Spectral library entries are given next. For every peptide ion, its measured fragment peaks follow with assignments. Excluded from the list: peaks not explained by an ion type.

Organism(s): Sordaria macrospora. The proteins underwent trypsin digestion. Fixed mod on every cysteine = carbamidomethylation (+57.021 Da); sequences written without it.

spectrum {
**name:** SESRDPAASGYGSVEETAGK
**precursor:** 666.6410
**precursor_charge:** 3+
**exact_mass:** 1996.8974
"m/z","intensità","assegnazione"
"143.082","10","internal AA"
"147.113","5","y1"
"159.075","3","internal AS"
"189.087","5","a2"
"204.134","11","y2"
"217.080","3","b2"
"275.172","13","y3"
"308.123","3","internal SGY"
"376.220","19","y4"
"442.203","3","b4-H2O"
"505.262","7","y5"
"575.243","16","b5"
"634.303","45","y6"
"715.335","15","a7"
"733.368","19","y7"
"743.335","37","b7"
"786.372","12","a8"
"814.378","24","b8"
"820.398","24","y8"
"859.411","4","y9-H2O"
"877.427","100","y9"
"891.433","21","y18++"
"901.395","17","b9"
"940.418","5","b10-H2O"
"958.423","74","b10"
"1040.489","6","y10"
"1097.505","4","y11"
}
Confidence: 99%

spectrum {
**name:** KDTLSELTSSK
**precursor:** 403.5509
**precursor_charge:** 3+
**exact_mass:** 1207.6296
"m/z","intensità","assegnazione"
"84.044","14","imm E-H2O"
"84.081","43","imm K-NH3"
"86.097","100","imm L/I"
"102.055","35","imm E"
"129.102","28","y1-H2O"
"130.086","11","y1-NH3"
"147.113","19","y1"
"161.092","4","y3++"
"171.077","5","internal TS-H2O"
"189.087","11","internal TS"
"199.071","11","internal DT-H2O"
"217.082","11","internal DT"
"226.119","6","b2-H2O"
"234.145","35","y2"
"244.129","32","b2"
"321.177","42","y3"
"345.176","17","b3"
"367.191","3","y7-H2O++"
"422.224","95","y4"
"430.266","5","a4"
"440.251","7","b4-H2O"
"458.261","20","b4"
"517.298","14","y5-H2O"
"527.281","16","b5-H2O"
"535.311","49","y5"
"545.293","7","b5"
"646.338","14","y6-H2O"
"656.326","14","b6-H2O"
"664.354","11","y6"
"674.336","33","b6"
"733.371","5","y7-H2O"
"751.381","4","y7"
}
Confidence: 99%

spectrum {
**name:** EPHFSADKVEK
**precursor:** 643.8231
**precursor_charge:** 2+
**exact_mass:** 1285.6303
"m/z","intensità","assegnazione"
"110.072","28","imm H"
"129.102","33","y1-H2O"
"130.087","9","y1-NH3"
"147.113","18","y1"
"199.108","5","a2"
"209.092","4","b2-H2O"
"235.119","9","internal PH"
"257.139","11","internal HF-CO"
"276.155","21","y2"
"285.134","20","internal HF"
"346.151","25","b3-H2O"
"364.162","6","b3"
"375.225","9","y3"
"493.217","10","b4-H2O"
"503.319","15","y4"
"521.769","9","y9-H2O++"
"530.775","89","y9++"
"561.763","6","b10-H2O++"
"579.301","16","y10++"
"580.250","8","b5-H2O"
"618.344","4","y5"
"634.817","100","parent-H2O++"
"651.282","4","b6-H2O"
"689.383","8","y6"
"758.398","5","y7-H2O"
"766.314","20","b7-H2O"
"776.415","43","y7"
"894.418","11","b8-H2O"
"923.483","51","y8"
"993.470","7","b9-H2O"
"1060.549","16","y9"
"1122.514","11","b10-H2O"
}
Confidence: 99%

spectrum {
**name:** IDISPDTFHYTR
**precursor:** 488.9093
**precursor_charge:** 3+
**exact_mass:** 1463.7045
"m/z","intensità","assegnazione"
"110.071","4","imm H"
"120.081","5","imm F"
"167.082","1","internal SP-H2O"
"175.119","10","y1"
"185.092","13","internal SP"
"201.123","81","a2"
"213.087","26","internal PD"
"229.118","49","b2"
"276.167","8","y2"
"282.109","6","internal SPD-H2O"
"296.124","5","internal PDT-H2O"
"298.140","3","internal DIS-H2O"
"300.118","9","internal SPD"
"314.133","10","internal PDT"
"316.150","7","internal DIS"
"342.202","1","b3"
"401.164","3","internal SPDT"
"403.702","5","y6-H2O++"
"412.705","14","y6++"
"439.230","30","y3"
"470.222","12","y7++"
"518.746","100","y8++"
"553.261","8","y9-H2O++"
"562.261","50","y9++"
"576.289","64","y4"
"598.264","5","internal PDTFH"
"676.318","2","y11++"
"723.356","36","y5"
"761.326","2","internal PDTFHY"
"824.403","59","y6"
"921.416","10","y7-H2O"
"922.405","2","y7-NH3"
"939.428","49","y7"
"1018.473","23","y8-H2O"
"1019.451","3","y8-NH3"
"1036.482","70","y8"
"1123.516","24","y9"
}
Confidence: 99%

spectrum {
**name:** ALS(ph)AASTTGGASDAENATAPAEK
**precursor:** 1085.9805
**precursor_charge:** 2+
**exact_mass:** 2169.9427
"m/z","intensità","assegnazione"
"185.128","4","b2"
"254.150","11","b3-H3PO4"
"258.145","5","y2-H2O"
"276.155","7","y2"
"298.139","10","internal PAE"
"310.080","3","internal S(ph)AA"
"325.187","25","b4-H3PO4"
"347.193","4","y3"
"352.123","3","b3"
"396.224","34","b5-H3PO4"
"426.236","5","y4-H2O"
"444.245","100","y4"
"466.204","5","a5"
"483.259","14","b6-H3PO4"
"494.203","4","b5"
"497.273","4","y5-H2O"
"515.282","28","y5"
"584.304","8","b7-H3PO4"
"616.330","17","y6"
"685.353","8","b8-H3PO4"
"687.366","9","y7"
"799.390","5","b10-H3PO4"
"801.412","14","y8"
"870.439","9","b11-H3PO4"
"930.454","8","y9"
"1001.488","18","y10"
"1036.996","8","parent-H3PO4++"
"1116.519","13","y11"
"1185.532","3","y12-H2O"
"1203.548","37","y12"
"1274.581","15","y13"
"1331.610","23","y14"
"1388.633","54","y15"
"1471.660","3","y16-H2O"
"1489.677","38","y16"
"1590.724","24","y17"
"1659.735","3","y18-H2O"
"1677.756","35","y18"
"1748.791","10","y19"
}
Confidence: 99%

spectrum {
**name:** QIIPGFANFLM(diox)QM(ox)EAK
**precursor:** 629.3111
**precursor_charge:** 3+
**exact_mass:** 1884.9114
"m/z","intensità","assegnazione"
"130.086","8","y1-NH3"
"147.113","15","y1"
"155.082","12","internal PG"
"186.088","10","internal AN"
"214.155","26","a2"
"218.150","16","y2"
"224.139","16","b2-H2O"
"242.150","27","b2"
"277.085","4","internal M(ox)E"
"292.096","7","internal M(diox)Q"
"302.148","16","internal PGF"
"329.183","5","y3-H2O"
"337.223","22","b3-H2O"
"338.209","4","b3-NH3"
"347.194","4","y3"
"355.237","19","b3"
"373.187","17","internal PGFA"
"439.130","4","internal M(diox)QM(ox)"
"487.229","33","internal PGFAN"
"491.296","9","b5-H2O"
"494.224","11","y4"
"509.310","14","b5"
"558.286","4","y5-CH4SO"
"568.172","5","internal M(diox)QM(ox)E"
"605.265","9","y5-NH3"
"622.280","15","y5"
"634.297","13","internal PGFANF"
"638.365","12","b6-H2O"
"639.344","5","b6-NH3"
"656.376","25","b6"
"709.398","9","b7-H2O"
"721.317","56","y6-CH4SO"
"727.408","11","b7"
"785.317","100","y6"
"823.442","12","b8-H2O"
"834.401","45","y7-CH4SO"
"841.461","24","b8"
"898.401","62","y7"
"970.508","4","b9-H2O"
"988.514","9","b9"
"1045.470","17","y8"
"1159.507","6","y9"
"1230.547","4","y10"
}
Confidence: 90%